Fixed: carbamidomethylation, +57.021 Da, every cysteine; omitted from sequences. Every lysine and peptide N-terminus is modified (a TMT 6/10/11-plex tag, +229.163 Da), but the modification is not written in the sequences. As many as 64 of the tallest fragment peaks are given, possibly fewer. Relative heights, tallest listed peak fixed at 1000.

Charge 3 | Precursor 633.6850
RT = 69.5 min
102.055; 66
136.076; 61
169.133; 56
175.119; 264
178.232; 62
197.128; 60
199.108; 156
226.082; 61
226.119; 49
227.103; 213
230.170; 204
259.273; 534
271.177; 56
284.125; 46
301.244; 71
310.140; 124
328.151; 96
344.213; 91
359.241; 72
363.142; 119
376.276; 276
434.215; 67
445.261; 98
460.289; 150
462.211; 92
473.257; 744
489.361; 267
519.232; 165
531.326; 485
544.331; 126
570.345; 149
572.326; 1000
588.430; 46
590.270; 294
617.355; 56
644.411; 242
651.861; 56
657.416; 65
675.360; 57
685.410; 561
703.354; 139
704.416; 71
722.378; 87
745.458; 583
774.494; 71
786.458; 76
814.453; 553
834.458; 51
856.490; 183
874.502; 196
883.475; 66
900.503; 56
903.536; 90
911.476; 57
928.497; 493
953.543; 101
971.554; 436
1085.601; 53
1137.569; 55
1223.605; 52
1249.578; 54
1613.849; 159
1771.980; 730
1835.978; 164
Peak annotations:
175.119	y1
359.241	y3
460.289	y4
531.326	y5
644.411	y6
745.458	y7
874.502	y8
971.554	y9
1085.601	y10
344.213	b1
473.257	b2
572.326	b3
685.410	b4
814.453	b5
928.497	b6
271.177	y2-NH3
856.490	y8-H2O
953.543	y9-H2O
911.476	b6-NH3
1137.569	b8-NH3
445.261	a2
544.331	a3
657.416	a4
786.458	a5
900.503	a6
199.108	int PE-CO
227.103	int PE
310.140	int PET-H2O
328.151	int PET
102.055	immonium E
230.170	intact tag
Possible identities:
#1 NEVIENPETIATAIR: very high, 99%
Modifications: only the fixed ones
Formula: C79[13C]4H140N21[15N]O28
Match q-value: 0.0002
Source protein: Threonine synthase (thrC, P04990)
Protein positions: 225-239
Neutral mass: 1898.033 Da
Order not shown by the fragments: A13-I14

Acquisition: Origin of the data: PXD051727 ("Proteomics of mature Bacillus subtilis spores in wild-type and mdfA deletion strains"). The sample comes from Bacillus subtilis PY79. Sample conditions: strain: PY79; material: mature spores; extract: high pH reversed-phase peptide fraction; fraction: 2. The protein sample was treated with trypsin for digestion. Recorded on Orbitrap Fusion.